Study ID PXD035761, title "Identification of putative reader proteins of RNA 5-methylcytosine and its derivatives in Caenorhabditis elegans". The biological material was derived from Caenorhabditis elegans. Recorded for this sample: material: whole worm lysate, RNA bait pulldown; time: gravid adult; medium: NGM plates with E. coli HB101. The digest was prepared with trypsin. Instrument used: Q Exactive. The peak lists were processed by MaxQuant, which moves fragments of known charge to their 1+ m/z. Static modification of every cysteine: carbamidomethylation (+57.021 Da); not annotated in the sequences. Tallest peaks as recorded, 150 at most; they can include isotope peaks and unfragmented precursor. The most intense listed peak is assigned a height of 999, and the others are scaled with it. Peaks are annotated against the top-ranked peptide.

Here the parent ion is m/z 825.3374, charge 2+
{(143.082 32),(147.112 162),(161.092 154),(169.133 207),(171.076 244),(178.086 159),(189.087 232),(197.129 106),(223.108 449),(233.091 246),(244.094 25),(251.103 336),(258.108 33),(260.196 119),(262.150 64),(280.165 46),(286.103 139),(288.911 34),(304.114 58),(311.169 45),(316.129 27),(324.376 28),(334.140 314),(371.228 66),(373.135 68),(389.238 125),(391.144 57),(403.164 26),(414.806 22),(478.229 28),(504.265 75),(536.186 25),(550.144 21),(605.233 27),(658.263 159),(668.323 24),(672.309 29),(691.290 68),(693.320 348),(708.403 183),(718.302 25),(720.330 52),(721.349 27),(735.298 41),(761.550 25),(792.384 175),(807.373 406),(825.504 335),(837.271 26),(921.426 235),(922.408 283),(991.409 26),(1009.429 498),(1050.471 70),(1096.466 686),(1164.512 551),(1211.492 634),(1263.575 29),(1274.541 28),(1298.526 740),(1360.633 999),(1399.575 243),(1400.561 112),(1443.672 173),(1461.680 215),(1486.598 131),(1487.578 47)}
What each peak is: 147.112 y1 +K, 260.196 y2 +L, 389.238 y3 +E, 504.265 y4 +N(+0.98), 720.330 y6 +SE, 807.373 y7 +S, 922.408 y8 +D, 1009.429 y9 +S, 1096.466 y10 +S, 1211.492 y11 +D, 1298.526 y12 +S, 1399.575 y13 +T, 1486.598 y14 +S, 251.103 b2 +YS, 371.228 y3-18, 991.409 y9-18, 691.290 y13-18^2, 735.298 y14-17^2, 233.091 b2-18, 334.140 b3-18, 223.108 a2, 161.092 internal-ST-28, 171.076 internal-ST-18, 189.087 internal-ST, 286.103 internal-TSD-18, 304.114 internal-TSD, 391.144 internal-STSD
Peptide candidates: {"YSTSDSSDSSEN(+0.98)ELK": "99%"}
Modifications: deamidation on N12 | Formula: C65H100N16O34 | Calculated monoisotopic mass: 1648.6588 Da | Backbone bonds with an ion: 13 of 14 | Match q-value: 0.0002 | Source protein: DUF4362 domain-containing protein (y62h9a.4, Q9XWT4) | Residues: 38-52 | Species: Caenorhabditis elegans | Measured neutral mass: 1648.660 Da | Order taken from the database: S10-E11